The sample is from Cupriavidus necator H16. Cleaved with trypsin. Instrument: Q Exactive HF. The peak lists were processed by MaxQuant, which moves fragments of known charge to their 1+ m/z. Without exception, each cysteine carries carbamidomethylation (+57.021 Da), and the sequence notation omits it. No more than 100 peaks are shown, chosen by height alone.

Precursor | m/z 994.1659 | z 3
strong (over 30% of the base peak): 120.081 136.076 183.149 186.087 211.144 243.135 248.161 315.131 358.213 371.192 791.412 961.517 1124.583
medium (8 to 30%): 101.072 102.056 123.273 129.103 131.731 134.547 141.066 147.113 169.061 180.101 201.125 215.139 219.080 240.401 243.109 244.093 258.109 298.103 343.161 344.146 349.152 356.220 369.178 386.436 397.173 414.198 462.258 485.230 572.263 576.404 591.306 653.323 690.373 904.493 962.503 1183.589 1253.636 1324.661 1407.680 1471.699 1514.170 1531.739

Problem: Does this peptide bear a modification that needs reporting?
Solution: Yes - oxidation on M15.

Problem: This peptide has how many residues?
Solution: Residue count: 27.

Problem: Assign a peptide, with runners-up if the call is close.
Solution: ANEVASVIEQIQNLM[+15.9949]AEYGLTVEDVTK (99%)

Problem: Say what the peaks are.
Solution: b2 186.09, b3 315.13, y10 1124.58, immonium Y 136.08, int(IE) 243.14, y9 961.52, y7 791.41, y2 248.16, int(IEQ) 371.19, int(QN) 243.11, b4-NH3 397.17, b7-H2O 653.32, int(NEV) 343.16, b4 414.20, y12 1324.66, y11 1253.64, int(NE) 244.09, y4 462.26, immonium Q 101.07, y13 1471.70, int(LT) 215.14, y5 591.31, b5 485.23, b2-NH3 169.06, b6 572.26, y6 690.37, int(M[+15.9949]A) 219.08, int(VED) 344.15, y8 904.49, b3-NH3 298.10, int(TV) 201.13, y1 147.11, int(EQ) 258.11, y1-H2O 129.10, immonium E 102.06

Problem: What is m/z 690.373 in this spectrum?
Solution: That's y6 at m/z 690.373, in other words the last 6 residues (VEDVTK), charge 1+.

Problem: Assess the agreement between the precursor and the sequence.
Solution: Theoretical m/z 994.1655; mass error +0.4 ppm.